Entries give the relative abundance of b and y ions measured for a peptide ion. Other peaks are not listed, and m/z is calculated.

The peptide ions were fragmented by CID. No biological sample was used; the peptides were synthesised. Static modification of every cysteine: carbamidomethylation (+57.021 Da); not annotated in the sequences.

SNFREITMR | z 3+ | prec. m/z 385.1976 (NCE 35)
175.1190|35 (y1+)
202.0822|138 (b2+)
204.1072|35 (y3++)
253.1295|25 (b4++)
260.6492|21 (y4++)
306.1594|78 (y2+)
317.6508|33 (b5++)
325.1705|12 (y5++)
349.1506|31 (b3+)
374.1928|218 (b6++)
403.2211|106 (y6++)
407.2071|478 (y3+)
424.7167|19 (b7++)
476.7553|999 (y7++)
490.2369|16 (b8++)
505.2518|11 (b4+)
520.2912|53 (y4+)
533.7767|105 (y8++)
634.2944|28 (b5+)
649.3338|7 (y5+)
747.3784|6 (b6+)
848.4261|1 (b7+)

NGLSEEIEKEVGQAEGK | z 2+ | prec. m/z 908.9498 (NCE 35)
285.1557|106 (b3+)
333.1768|114 (y3+)
372.1878|59 (b4+)
404.2140|399 (y4+)
409.2061|6 (y8++)
473.2536|29 (y9++)
501.2303|60 (b5+)
532.2725|110 (y5+)
537.7749|11 (y10++)
565.2722|30 (b10++)
589.2940|999 (y6+)
594.3170|61 (y11++)
630.2729|102 (b6+)
643.3171|8 (b12++)
658.8383|135 (y12++)
688.3624|721 (y7+)
707.3464|78 (b13++)
723.3596|308 (y13++)
743.3570|343 (b7+)
766.8755|700 (y14++)
807.3863|54 (b15++)
817.4050|781 (y8+)
823.4176|292 (y15++)
835.8970|63 (b16++)
851.9283|352 (y16++)
872.3996|271 (b8+)
945.5000|893 (y9+)
1000.4946|203 (b9+)
1074.5426|888 (y10+)
1129.5371|555 (b10+)
1187.6266|545 (y11+)
1228.6056|886 (b11+)
1285.6271|164 (b12+)
1316.6692|402 (y12+)
1413.6857|220 (b13+)
1445.7118|136 (y13+)
1484.7228|130 (b14+)
1532.7439|390 (y14+)
1613.7654|329 (b15+)
1645.8279|8 (y15+)
1670.7867|54 (b16+)

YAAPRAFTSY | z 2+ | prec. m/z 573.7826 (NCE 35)
182.0812|132 (y1+)
235.1077|522 (b2+)
269.1132|273 (y2+)
280.1530|1 (b5++)
306.1448|296 (b3+)
370.1609|96 (y3+)
372.6874|1 (y6++)
389.2057|10 (b7++)
403.1976|13 (b4+)
421.2138|55 (y7++)
439.7296|33 (b8++)
456.7323|416 (y8++)
483.2456|210 (b9++)
492.2509|39 (y9++)
517.2293|36 (y4+)
559.2987|37 (b5+)
588.2664|9 (y5+)
630.3358|68 (b6+)
744.3675|27 (y6+)
777.4042|250 (b7+)
841.4203|999 (y7+)
878.4519|425 (b8+)
912.4574|658 (y8+)
965.4839|291 (b9+)
983.4945|74 (y9+)

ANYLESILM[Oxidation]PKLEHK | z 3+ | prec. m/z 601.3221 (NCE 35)
186.0873|39 (b2+)
207.1108|3 (y3++)
284.1717|25 (y2+)
349.1506|165 (b3+)
376.2267|73 (y6++)
413.2143|32 (y3+)
449.7444|277 (y7++)
462.2347|95 (b4+)
506.2864|237 (y8++)
526.2984|106 (y4+)
562.8284|115 (y9++)
591.2773|128 (b5+)
606.3445|28 (y10++)
638.8339|29 (b11++)
654.3933|25 (y5+)
670.8658|999 (y11++)
678.3093|62 (b6+)
695.3760|33 (b12++)
727.4078|749 (y12++)
751.4461|52 (y6+)
759.8973|29 (b13++)
791.3934|30 (b7+)
808.9395|942 (y13++)
828.4267|62 (b14++)
865.9609|46 (y14++)
898.4815|9 (y7+)
904.4775|49 (b8+)
1011.5656|5 (y8+)
1051.5128|16 (b9+)